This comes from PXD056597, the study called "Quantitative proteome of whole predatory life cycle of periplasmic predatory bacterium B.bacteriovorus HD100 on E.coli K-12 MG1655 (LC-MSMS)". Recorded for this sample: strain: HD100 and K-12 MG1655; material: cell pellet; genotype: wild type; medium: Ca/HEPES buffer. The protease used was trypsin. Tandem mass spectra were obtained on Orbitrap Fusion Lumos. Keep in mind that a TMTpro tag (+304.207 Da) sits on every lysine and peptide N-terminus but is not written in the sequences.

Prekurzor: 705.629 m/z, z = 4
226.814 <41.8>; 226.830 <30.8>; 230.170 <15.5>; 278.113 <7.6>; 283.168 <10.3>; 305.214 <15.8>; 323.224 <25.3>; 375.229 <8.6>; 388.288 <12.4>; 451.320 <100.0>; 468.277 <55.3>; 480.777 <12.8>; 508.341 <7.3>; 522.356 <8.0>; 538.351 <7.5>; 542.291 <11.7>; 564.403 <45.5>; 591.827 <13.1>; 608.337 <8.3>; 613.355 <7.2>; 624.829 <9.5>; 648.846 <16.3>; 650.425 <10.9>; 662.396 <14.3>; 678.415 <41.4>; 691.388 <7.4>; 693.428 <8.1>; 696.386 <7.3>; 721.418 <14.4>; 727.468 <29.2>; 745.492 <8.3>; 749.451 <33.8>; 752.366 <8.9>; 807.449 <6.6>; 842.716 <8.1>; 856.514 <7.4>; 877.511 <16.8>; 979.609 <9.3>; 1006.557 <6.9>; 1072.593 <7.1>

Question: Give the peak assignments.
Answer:
451.320,y1
468.277,b1
564.403,y2
678.415,b3
749.451,b4
727.468,y3
877.511,b5
305.214,cleaved tag
591.827,y7-NH3 2+
650.425,a3
856.514,y4
1006.557,b6

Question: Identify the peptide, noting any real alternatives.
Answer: YPIAQENQDTGVIETEYIK
Match confidence: firm, 99%
Could also be: none in contention